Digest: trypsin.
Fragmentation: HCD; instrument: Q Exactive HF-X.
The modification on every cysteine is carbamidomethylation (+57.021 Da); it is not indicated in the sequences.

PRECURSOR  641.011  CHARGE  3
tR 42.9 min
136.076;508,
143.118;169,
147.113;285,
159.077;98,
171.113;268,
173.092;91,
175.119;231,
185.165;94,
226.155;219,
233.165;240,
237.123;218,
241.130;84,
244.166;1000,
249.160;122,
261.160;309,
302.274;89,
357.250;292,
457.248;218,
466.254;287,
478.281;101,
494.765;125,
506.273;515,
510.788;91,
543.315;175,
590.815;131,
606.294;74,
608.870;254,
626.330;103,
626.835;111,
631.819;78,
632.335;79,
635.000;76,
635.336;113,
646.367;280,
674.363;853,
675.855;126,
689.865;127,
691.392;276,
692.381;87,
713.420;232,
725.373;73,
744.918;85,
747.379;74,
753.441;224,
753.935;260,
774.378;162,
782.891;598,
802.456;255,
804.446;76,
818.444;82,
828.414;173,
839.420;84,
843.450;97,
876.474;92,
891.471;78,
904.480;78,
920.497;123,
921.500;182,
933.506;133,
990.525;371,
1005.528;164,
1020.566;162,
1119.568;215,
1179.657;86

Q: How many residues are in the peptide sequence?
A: 18 residues in total.

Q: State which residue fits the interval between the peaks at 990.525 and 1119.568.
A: Measured gap 129.043 versus residue mass 129.043: a match to glutamate (E).

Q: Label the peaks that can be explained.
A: 244.166 y2; 674.363 b6; 782.891 b15^2; 506.273 b4; 136.076 Imm-Y; 990.525 y10; 357.250 y3; 466.254 b8^2; 147.113 y1; 646.367 a6; 171.113 internal-AV; 802.456 b7; 713.420 y7; 226.155 y2-H2O; 457.248 b8-H2O^2; 1119.568 y11; 543.315 y5; 143.118 internal-AV-CO; 774.378 b15-NH3^2; 933.506 y9; 689.865 b13^2; 494.765 b9^2; 635.336 p-NH3^3; 478.281 a4; 241.130 b2-NH3; 725.373 b14^2

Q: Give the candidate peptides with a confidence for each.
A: TRTFPAKEGGYAVADLPK
Est. probability: 99%

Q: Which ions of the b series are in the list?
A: b4, b6, b7, b8, b9, b13, b14 and b15.

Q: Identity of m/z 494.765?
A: At m/z 494.765 the ion is b9^2, which denotes the first 9 residues (TRTFPAKEG), charge 2+.

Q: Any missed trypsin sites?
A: Missed sites: 2, after R2 and K7.

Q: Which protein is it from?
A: Glutamine synthetase (Esi_0188_0004, D7FPA6), residues 47 to 64; number of other genes with the same peptide: 1.